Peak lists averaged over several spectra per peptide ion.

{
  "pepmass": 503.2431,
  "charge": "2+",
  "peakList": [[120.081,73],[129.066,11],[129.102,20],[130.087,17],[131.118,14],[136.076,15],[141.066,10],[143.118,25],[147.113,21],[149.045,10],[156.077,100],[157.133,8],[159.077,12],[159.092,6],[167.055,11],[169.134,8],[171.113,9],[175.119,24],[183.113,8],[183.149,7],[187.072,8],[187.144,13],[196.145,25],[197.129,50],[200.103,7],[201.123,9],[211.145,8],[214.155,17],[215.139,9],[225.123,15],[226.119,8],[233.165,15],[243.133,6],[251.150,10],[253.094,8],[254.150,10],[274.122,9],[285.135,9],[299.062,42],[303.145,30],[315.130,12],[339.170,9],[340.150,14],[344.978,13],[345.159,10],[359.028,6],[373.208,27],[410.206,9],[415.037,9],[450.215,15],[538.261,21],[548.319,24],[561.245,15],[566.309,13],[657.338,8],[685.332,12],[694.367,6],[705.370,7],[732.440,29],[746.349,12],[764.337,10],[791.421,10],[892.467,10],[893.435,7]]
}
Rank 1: QLDAQFFH (firm)
Elemental formula: C47H64N12O13; Calculated mass: 1004.4716 Da; Intensity explained: 37%; Protein: Glucans biosynthesis protein D (mdoD, P40120); Position in protein: 100-107; Taxon: Escherichia coli; Residues whose order the peaks leave open: Q1-L2, D3-Q5
Fragment matches: 120.081 = immonium F; 156.077 = y1; 214.155 = a2; 225.123 = b2-NH3; 285.135 = y2-H2O; 303.145 = y2; 315.130 = internal-DAQ; 339.170 = b3-H2O; 340.150 = b3-NH3; 410.206 = b4-H2O; 450.215 = y3; 538.261 = b5-H2O; 561.245 = y4-NH3; 685.332 = b6-H2O; 746.349 = y6-H2O; 764.337 = y6

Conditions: The biological source of the sample is Escherichia coli. Peptide fragmentation: HCD.